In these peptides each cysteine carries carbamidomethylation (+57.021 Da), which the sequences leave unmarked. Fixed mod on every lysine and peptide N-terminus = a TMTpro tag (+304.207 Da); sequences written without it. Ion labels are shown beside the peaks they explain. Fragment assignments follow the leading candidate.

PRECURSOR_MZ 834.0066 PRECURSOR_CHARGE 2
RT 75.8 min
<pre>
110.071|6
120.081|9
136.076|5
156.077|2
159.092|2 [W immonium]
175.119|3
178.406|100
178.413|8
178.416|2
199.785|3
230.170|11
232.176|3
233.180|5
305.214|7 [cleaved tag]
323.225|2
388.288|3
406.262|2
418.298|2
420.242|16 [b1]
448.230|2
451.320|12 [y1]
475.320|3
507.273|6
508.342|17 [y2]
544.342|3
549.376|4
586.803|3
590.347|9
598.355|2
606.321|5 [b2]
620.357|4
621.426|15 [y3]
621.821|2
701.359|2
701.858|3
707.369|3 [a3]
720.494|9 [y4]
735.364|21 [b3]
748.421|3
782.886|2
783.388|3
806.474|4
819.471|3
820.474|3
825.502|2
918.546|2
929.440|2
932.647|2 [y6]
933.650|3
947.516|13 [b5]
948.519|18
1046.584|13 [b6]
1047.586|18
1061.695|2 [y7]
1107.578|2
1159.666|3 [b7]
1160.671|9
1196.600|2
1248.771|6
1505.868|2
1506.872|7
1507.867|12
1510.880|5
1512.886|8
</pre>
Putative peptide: DWEVLVLGK (prob. 99%)
Formula: C66[13C]14H129N13[15N]4O20; Matched intensity: 30%; Cleavages seen: 7 of 8; Protein: G1/S-specific cyclin-D3 (CCND3, P30281)

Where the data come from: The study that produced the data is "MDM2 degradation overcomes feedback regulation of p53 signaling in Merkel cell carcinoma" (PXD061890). The sample was taken from Homo sapiens. Cells lysed in 8 M urea/EPPS, reduced (TCEP), alkylated (iodoacetamide), methanol-chloroform precipitated, trypsin digested, TMT labelled and fractionated; analysed on Orbitrap Fusion Lumos. The sample was digested using trypsin. How were the spectra acquired? On Orbitrap Fusion Lumos, using HCD.